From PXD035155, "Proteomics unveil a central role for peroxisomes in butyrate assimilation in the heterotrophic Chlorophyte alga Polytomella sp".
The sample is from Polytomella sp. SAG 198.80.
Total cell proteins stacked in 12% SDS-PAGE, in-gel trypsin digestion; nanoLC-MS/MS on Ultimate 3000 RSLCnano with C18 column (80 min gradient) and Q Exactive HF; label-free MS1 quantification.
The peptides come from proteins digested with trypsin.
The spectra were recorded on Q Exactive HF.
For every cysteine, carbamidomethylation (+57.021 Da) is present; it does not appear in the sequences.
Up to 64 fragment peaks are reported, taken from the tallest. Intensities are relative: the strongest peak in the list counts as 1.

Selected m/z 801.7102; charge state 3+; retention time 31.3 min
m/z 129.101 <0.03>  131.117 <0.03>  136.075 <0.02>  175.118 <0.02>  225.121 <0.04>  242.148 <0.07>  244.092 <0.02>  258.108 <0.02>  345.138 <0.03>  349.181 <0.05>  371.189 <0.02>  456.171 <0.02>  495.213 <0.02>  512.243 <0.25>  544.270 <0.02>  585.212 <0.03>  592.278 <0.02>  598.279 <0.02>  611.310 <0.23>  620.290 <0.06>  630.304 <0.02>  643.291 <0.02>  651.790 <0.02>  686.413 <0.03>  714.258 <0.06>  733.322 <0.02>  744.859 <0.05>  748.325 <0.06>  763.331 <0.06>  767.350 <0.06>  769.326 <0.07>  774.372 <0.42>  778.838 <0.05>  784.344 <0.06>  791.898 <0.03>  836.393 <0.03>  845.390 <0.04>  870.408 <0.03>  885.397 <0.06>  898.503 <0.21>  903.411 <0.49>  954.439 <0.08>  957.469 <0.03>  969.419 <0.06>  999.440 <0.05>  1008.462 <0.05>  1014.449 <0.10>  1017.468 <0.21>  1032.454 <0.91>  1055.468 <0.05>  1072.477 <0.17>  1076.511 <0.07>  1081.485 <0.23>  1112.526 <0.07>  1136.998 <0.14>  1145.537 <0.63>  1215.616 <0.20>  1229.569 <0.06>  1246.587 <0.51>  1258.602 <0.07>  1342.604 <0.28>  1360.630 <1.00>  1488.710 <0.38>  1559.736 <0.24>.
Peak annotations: 175.118 [y1], 349.181 [y3], 512.243 [y4], 611.310 [y5], 774.372 [y6], 903.411 [y7], 1032.454 [y8], 1145.537 [y9], 1246.587 [y10], 1360.630 [y11], 1488.710 [y12], 744.859 [y12²⁺], 1081.485 [y18²⁺], 242.148 [b2], 371.189 [b3], 495.213 [y4-NH3], 885.397 [y7-H2O], 1014.449 [y8-H2O], 1229.569 [y10-NH3], 836.393 [y14-NH3²⁺], 1008.462 [y17-NH3²⁺], 1072.477 [y18-H2O²⁺], 1136.998 [y19-NH3²⁺], 225.121 [b2-NH3], 244.092 [int NE], 258.108 [int QE], 345.138 [int ETN], 136.075 [immonium Y]
ID: LQEETNEAKNTLEEYVYSSR, very high
Molecular formula: C102H159N27O40 | Calculated monoisotopic mass: 2402.1238 Da | Explained intensity: 71% | Bond coverage: 13 of 19